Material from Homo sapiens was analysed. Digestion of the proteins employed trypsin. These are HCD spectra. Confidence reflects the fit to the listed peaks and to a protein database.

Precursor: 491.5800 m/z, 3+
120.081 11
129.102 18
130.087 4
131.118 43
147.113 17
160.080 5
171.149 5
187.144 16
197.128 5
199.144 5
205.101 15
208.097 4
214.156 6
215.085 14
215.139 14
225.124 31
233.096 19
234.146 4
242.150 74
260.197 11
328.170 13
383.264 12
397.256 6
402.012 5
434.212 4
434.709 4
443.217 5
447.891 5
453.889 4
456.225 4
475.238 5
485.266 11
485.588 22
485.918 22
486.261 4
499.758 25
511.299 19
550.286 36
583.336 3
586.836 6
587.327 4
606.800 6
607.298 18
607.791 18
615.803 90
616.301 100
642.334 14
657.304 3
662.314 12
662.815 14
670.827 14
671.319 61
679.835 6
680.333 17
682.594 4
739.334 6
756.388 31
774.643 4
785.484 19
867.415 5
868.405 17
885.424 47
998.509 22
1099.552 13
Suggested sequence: LQMTIENMNHLK with an M+1 precursor [highly likely]
PTMs: none; Calculated monoisotopic mass: 1470.7323 Da; Intensity explained: 75%; From protein: Mini-chromosome maintenance complex-binding protein (MCMBP, Q9BTE3); Position in protein: 420-431; Taxon: Homo sapiens; Measured neutral mass: 1471.718 Da (M+1 peak); Residues whose order the peaks leave open: none
Peak annotations: 129.102 [y1-18], 130.087 [y1-17], 147.113 [y1], 187.144 [internal TI-28], 197.128 [internal TI-18], 205.101 [internal MT-28], 214.156 [a2], 215.085 [internal MT-18], 215.139 [internal TI], 225.124 [b2-17], 233.096 [internal MT], 242.150 [b2], 260.197 [y2], 397.256 [y3], 434.212 [y7-18(2+)], 434.709 [y7-18(2+) iso1], 443.217 [y7(2+)], 456.225 [b4-18], 499.758 [y8(2+)], 511.299 [y4], 550.286 [y9(2+)], 587.327 [b5], 606.800 [y10-18(2+)], 607.298 [y10-18(2+) iso1], 615.803 [y10(2+)], 616.301 [y10(2+) iso1], 642.334 [y5], 670.827 [y11-18(2+)], 671.319 [y11-17(2+)], 679.835 [y11(2+)], 680.333 [y11(2+) iso1], 756.388 [y6], 867.415 [y7-18], 868.405 [y7-17], 885.424 [y7], 998.509 [y8], 1099.552 [y9]